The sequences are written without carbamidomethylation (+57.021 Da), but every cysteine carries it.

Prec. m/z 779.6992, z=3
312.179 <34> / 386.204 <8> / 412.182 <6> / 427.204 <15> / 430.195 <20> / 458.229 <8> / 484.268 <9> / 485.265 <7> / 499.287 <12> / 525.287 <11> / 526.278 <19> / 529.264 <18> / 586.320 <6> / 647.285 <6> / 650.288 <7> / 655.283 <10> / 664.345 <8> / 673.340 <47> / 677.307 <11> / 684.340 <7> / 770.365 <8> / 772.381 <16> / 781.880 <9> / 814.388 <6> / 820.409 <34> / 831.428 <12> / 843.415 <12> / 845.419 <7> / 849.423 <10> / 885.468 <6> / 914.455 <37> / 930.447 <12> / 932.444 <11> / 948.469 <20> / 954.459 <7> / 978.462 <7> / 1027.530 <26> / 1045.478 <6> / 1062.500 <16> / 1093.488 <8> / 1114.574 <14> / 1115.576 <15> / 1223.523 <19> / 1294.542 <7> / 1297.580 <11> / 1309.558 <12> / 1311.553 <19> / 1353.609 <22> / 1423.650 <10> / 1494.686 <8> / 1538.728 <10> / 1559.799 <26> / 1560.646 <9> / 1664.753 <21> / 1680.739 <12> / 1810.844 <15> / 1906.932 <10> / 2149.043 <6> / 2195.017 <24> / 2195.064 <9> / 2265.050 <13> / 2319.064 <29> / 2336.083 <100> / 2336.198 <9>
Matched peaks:
  312.179 y2 +HR
  427.204 y3 +N[Deamidated]
  526.278 y4 +V
  673.340 y5 +F
  820.409 y6 +F
  948.469 y7 +Q
  1223.523 y9 +CD
  1423.650 y11 +LS
  1494.686 y12 +A
  1680.739 y14 +DA
  954.459 y16²⁺ +VK
  2195.017 y19 +SEA
  430.195 b5
  529.264 b6 +V
  772.381 b8 +KD
  843.415 b9 +A
  914.455 b10 +A
  1027.530 b11 +L
  1114.574 b12 +S
  1664.753 b16
  1045.478 y8-H2O
  412.182 b5-H2O
  386.204 KDAA internal
  1115.576 b12 13C
Possible sequences:
1. AASEAVKDAALSCDQFFVN[Deamidated]HR - confident, 98%
Theoretical neutral mass: 2336.0855 Da
Precursor mass error: -4.2 ppm
Share of listed intensity explained: 46%
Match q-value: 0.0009
Protein match: Small ribosomal subunit protein uS2 (rpsB, P0A7V2)
Protein positions: 75-95

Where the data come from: The study's record names Saccharomyces cerevisiae and Escherichia coli str. K-12 substr. W3110. Conditions of this sample: extract: newly synthesised protein eluate (amino acid-blocked streptavidin beads). Protease for the digest: trypsin. Instrument used: Bruker Daltonics timsTOF series.